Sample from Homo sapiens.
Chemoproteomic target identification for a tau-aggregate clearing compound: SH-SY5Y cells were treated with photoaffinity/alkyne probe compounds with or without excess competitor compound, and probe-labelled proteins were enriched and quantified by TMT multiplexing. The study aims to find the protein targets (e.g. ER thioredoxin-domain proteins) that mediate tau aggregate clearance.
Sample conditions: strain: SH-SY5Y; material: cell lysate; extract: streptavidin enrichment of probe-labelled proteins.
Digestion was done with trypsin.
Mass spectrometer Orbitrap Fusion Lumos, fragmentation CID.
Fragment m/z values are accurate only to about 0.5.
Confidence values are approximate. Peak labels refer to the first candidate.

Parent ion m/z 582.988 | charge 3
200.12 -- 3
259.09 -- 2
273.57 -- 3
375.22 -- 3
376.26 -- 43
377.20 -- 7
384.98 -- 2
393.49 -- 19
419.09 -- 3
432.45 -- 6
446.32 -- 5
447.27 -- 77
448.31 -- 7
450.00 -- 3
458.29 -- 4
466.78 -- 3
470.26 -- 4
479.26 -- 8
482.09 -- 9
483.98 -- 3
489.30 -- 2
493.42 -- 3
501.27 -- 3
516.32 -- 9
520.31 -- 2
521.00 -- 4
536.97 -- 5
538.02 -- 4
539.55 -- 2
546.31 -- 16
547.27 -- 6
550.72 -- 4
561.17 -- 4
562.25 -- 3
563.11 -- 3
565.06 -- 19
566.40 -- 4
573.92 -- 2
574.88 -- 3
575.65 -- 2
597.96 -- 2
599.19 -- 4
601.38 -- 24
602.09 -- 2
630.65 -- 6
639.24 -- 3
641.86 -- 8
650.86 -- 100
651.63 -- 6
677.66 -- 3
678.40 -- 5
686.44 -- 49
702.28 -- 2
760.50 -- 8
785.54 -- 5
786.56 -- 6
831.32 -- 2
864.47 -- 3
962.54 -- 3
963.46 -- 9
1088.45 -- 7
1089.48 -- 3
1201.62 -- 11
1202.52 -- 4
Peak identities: a2 (200.12), y1 (376.26), y1 iso1 (377.20), y2 (447.27), y2 iso1 (448.31), b4 (470.26), y3 (546.31), y3 iso1 (547.27), y8(2+) (574.88), b5 (599.19), b10(2+) (601.38), y9(2+) (639.24), b11(2+) (650.86), b12(2+) (686.44), y11(2+) (760.50), b9 (1088.45), b9 iso1 (1089.48), b10 (1201.62), b10 iso1 (1202.52)
Suggested sequence: NILEESLC(cam)ELVAK(tmt)
Certainty: very high
Calculated monoisotopic mass: 1745.9436 Da
Explained intensity: 64%
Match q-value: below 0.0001
From protein: DNA-dependent protein kinase catalytic subunit (PRKDC, P78527)
Observed mass: 1745.942 Da
Residues the ladder does not order: N1-I2, L3-E4, S6-E9